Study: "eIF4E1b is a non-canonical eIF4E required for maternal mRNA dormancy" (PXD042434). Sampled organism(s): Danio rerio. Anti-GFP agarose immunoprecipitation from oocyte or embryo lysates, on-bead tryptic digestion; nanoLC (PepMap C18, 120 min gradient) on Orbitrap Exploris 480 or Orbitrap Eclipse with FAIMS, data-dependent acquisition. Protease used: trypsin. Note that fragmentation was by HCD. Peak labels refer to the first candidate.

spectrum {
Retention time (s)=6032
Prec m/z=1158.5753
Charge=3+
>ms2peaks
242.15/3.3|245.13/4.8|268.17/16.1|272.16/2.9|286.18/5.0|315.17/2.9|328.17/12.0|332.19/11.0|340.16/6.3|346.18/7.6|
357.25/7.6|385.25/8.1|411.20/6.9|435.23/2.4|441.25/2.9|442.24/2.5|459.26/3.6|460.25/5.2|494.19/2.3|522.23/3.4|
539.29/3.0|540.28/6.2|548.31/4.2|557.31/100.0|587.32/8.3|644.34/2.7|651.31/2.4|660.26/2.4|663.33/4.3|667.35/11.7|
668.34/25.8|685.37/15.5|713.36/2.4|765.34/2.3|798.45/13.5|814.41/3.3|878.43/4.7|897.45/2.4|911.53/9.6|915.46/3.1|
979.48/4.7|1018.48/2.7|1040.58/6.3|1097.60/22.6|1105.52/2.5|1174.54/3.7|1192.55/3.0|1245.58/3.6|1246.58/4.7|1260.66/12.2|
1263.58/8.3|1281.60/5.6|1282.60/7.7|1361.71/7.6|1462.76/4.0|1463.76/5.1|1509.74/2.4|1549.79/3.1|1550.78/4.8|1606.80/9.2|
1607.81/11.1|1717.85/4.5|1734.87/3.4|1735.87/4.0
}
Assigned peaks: 242.15 (LQ internal) | 245.13 (PF internal) | 268.17 (b3-H2O) | 272.16 (TAV internal) | 286.18 (b3) | 315.17 (y3-NH3) | 328.17 (PFT-H2O internal) | 332.19 (y3) | 340.16 (PQN internal) | 346.18 (PFT internal) | 357.25 (a4) | 385.25 (b4) | 411.20 (PQNA internal) | 435.23 (TAVY internal) | 442.24 (y4-H2O) | 459.26 (PFTL internal) | 460.25 (y4) | 494.19 (YDSQ internal) | 540.28 (y5-NH3) | 548.31 (b5) | 557.31 (y5) | 587.32 (PFTLQ internal) | 644.34 (PFTLQG internal) | 663.33 (b6) | 668.34 (y6-NH3) | 685.37 (y6) | 798.45 (y7) | 878.43 (b8) | 911.53 (y8) | 979.48 (b9) | 1018.48 (b10-H2O) | 1040.58 (y9) | 1097.60 (y10) | 1105.52 (b11-H2O) | 1192.55 (b12-H2O) | 1260.66 (y11) | 1263.58 (b13-H2O) | 1281.60 (b13) | 1282.60 (b13 iso1) | 1361.71 (y12) | 1462.76 (y13) | 1463.76 (y13 iso1) | 1549.79 (y14) | 1606.80 (y15) | 1607.81 (y15 iso1) | 1717.85 (y16-NH3) | 1734.87 (y16) | 1735.87 (y16 iso1)
Leading candidate: ITAVYDSQTGSSAPFTLQGSTTYGELIQPQNAK [99%]
Modified residues: none
Formula: C152H237N39O54
Monoisotopic mass: 3472.6998 Da
Mass error: +1.2 ppm
Matched intensity: 88%
Backbone bonds with an ion: 21 of 32
Taxon: Danio rerio
Neutral mass: 3472.704 Da
Order not shown by the fragments: I1-A3, S7-Q8, G10-A13, P14-L17, N31-K33